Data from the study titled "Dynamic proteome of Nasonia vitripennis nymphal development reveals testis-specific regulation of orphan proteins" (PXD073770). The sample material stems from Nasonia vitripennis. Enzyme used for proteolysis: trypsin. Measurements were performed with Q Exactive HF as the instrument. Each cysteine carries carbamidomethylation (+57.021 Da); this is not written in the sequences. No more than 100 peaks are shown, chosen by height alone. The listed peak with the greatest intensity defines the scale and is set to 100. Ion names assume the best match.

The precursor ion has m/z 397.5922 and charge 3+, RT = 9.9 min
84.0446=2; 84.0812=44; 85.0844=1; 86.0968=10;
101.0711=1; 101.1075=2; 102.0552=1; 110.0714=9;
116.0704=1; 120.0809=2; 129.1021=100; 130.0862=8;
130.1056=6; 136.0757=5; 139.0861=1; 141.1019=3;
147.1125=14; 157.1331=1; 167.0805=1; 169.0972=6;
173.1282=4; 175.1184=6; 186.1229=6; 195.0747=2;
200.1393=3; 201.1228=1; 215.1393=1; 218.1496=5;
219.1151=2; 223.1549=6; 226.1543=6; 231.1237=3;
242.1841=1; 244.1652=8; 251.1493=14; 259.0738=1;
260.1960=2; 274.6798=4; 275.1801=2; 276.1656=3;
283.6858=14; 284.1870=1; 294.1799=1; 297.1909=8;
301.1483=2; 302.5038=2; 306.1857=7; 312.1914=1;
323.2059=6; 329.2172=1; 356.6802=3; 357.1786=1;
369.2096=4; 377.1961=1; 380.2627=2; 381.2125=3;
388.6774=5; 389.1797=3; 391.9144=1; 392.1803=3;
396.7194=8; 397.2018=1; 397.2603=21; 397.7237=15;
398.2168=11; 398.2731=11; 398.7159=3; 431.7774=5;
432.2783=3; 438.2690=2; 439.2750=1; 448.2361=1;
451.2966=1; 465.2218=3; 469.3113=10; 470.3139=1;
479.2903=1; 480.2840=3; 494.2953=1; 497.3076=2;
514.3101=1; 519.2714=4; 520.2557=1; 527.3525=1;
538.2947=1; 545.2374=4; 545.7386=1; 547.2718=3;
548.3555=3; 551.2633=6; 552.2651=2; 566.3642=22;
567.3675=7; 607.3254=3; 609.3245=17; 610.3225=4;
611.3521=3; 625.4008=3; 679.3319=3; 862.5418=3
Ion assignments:
y1 +K	147.1125
y2 +P	244.1652
y4 +PK	469.3113
y5 +P	566.3642
y5²⁺	283.6858
y8 +PAK	862.5418
y8²⁺	431.7774
b3 +KSL	329.2172
b5 +PA	497.3076
b6 +K	625.4008
y1-H2O	129.1021
y1-NH3	130.0862
y2-H2O	226.1543
b3-NH3	312.1914
b5-NH3	480.2840
a1	101.1075
prec-NH3³⁺	391.9144
internal PAK	297.1909
internal KPP	323.2059
internal SLPA	369.2096
imm K-NH3	84.0812
imm L/I	86.0968
imm K-NH3 isotope	85.0844
y1-H2O isotope	130.1056
y5²⁺ isotope	284.1870
y8²⁺ isotope	432.2783
y4 isotope	470.3139
y5 isotope	567.3675
Best match: KSLPAKPPKPK
Certainty: 0.99
Modifications: none
Elemental formula: C56H99N15O13
Calculated mass: 1189.7547 Da
Mass error: +0.1 ppm
Protein match: H15 domain-containing protein (A0A7M7LNB5)
Neutral mass: 1189.755 Da